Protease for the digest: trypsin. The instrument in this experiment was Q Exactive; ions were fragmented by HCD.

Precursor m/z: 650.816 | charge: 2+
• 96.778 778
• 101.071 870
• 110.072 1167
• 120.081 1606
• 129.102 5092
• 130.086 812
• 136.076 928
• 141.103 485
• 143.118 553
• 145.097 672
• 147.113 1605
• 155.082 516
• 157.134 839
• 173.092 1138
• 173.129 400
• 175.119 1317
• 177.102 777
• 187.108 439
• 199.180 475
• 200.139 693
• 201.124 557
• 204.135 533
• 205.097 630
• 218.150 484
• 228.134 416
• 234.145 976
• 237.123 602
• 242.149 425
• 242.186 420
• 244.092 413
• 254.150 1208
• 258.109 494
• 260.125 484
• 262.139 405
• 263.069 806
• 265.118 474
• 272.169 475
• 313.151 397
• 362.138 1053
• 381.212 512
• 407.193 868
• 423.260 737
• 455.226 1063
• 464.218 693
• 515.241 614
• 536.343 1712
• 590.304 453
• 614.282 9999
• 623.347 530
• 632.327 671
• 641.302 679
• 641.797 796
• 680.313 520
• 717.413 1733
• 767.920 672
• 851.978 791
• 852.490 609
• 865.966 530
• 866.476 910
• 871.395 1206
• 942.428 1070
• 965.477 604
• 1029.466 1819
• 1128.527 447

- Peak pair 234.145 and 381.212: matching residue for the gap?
  That is a gap of 147.067, so it matches phenylalanine (F) (residue mass 147.068).

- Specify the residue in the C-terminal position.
  Lysine (K).

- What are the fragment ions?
  120.081 imm F, 129.102 y1-H2O, 130.086 y1-NH3, 145.097 a2, 147.113 y1, 155.082 b2-H2O, 173.092 b2, 234.145 y2, 254.150 b3-H2O, 381.212 y3, 515.241 y10++, 871.395 y8, 942.428 y9, 1029.466 y10, 1128.527 y11

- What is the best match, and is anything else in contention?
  {"ATVSASM[Oxidation]NAAFSK": "high, 99%"}

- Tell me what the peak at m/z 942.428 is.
  You are looking at y9 at m/z 942.428, which corresponds to the last 9 residues (ASMNAAFSK), charge 1+.